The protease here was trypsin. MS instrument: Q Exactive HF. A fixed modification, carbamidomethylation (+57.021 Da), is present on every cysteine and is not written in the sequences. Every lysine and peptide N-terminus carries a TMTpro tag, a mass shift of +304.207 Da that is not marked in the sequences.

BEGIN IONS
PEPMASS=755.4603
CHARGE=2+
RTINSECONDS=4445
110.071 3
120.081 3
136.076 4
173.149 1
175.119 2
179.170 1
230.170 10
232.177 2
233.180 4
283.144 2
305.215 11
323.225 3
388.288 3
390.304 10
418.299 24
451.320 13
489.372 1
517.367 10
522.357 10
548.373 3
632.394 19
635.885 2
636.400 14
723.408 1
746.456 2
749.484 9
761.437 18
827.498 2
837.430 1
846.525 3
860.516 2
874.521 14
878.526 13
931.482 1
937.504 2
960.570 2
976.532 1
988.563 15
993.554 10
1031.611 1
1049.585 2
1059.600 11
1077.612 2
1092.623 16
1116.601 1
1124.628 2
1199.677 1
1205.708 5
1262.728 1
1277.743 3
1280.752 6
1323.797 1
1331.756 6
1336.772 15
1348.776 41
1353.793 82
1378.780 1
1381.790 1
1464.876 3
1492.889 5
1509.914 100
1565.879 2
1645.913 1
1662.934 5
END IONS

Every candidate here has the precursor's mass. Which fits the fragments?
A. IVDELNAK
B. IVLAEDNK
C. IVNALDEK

The answer is A. How many b and y ions does each candidate match? 14 for A, 6 for B and 6 for C.

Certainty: 99%
Peak annotations: 1509.914 = precursor, 418.299 = b1, 632.394 = b3, 761.437 = b4, 1092.623 = y7, 988.563 = b6, 874.521 = b5, 636.400 = y3, 451.320 = y1, 878.526 = y5, 1059.600 = b7, 305.215 = intact tag, 390.304 = a1, 522.357 = y2, 993.554 = y6, 517.367 = b2, 749.484 = y4, 846.525 = a5, 746.456 = precursor-H2O²⁺, 860.516 = y5-H2O, 960.570 = a6, 976.532 = y6-NH3, 489.372 = a2, 1031.611 = a7